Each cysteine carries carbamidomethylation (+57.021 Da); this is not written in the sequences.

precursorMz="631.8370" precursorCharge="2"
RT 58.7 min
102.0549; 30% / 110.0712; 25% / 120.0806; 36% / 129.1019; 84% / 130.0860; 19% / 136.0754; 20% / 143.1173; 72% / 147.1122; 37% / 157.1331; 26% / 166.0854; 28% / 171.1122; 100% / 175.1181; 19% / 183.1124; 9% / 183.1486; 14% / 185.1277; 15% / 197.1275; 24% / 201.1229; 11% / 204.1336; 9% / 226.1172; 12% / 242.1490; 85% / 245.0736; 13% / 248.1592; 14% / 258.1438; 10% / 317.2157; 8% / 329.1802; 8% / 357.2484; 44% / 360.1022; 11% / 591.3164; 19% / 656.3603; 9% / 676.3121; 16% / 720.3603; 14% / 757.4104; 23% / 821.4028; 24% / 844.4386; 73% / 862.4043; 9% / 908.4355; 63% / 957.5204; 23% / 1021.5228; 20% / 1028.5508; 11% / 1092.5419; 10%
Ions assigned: 171.11 b2 | 242.15 b3 | 129.10 y1-18 | 844.44 y8-64 | 143.12 a2 | 908.44 y8 | 357.25 y3 | 147.11 y1 | 102.05 Imm-E | 157.13 internal-LA-28 | 821.40 y7 | 957.52 y9-64 | 757.41 y7-64 | 1021.52 y9 | 591.32 y5 | 130.09 y1-17 | 185.13 internal-LA | 720.36 y6 | 201.12 internal-LS | 183.11 internal-LS-18 | 656.36 y6-64
Potential peptides: {"GLALSTESM[Oxidation]PIK": 0.99}
Mods: oxidation on M9
Calculated mass: 1261.6588 Da
Explained intensity: 73%
Bonds covered: 8 of 11
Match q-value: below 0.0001

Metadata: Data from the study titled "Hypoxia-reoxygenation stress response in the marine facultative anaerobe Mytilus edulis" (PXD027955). Sample organism: Mytilus edulis. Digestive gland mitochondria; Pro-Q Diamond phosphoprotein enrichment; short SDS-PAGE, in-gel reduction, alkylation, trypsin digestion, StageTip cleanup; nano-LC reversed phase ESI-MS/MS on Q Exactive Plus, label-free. Recorded for this sample: material: digestive gland mitochondria; extract: phosphoprotein enrichment; treatment: normoxic control. Digestion enzyme: trypsin.